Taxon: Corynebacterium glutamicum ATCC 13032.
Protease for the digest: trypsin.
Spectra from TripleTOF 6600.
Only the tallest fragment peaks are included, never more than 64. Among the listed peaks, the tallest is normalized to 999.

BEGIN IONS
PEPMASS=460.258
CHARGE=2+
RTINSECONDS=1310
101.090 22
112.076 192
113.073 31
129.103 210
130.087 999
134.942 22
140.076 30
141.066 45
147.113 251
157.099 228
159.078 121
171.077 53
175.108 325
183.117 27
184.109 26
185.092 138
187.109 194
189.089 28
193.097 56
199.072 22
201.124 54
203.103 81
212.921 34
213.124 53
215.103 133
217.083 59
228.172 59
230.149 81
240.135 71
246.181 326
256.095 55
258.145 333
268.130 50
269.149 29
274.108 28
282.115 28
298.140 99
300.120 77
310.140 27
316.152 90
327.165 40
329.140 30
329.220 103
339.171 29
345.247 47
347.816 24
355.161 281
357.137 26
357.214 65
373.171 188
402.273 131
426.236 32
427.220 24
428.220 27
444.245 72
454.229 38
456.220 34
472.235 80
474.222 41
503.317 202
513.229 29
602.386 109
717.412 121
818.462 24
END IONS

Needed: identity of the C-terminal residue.
K (lysine).

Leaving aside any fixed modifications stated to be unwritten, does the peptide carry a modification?
Nope.

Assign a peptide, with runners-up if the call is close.
1. TTDVTGVVK (0.99)

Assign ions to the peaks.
{"129.103": "y1-H2O", "130.087": "y1-NH3", "141.066": "int. TG-H2O", "147.113": "y1", "159.078": "int. TG", "175.108": "a2", "185.092": "b2-H2O", "187.109": "int. DV-CO", "189.089": "int. TD-CO", "199.072": "int. TD-H2O", "201.124": "int. VT", "203.103": "b2", "215.103": "int. DV", "217.083": "int. TD", "228.172": "y2-H2O", "240.135": "int. VTG-H2O", "246.181": "y2", "258.145": "int. VTG", "298.140": "int. TDV-H2O", "300.120": "b3-H2O", "316.152": "int. TDV", "345.247": "y3", "357.214": "int. VTGV", "373.171": "int. DVTG", "402.273": "y4", "503.317": "y5", "602.386": "y6", "717.412": "y7", "818.462": "y8"}

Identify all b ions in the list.
b2.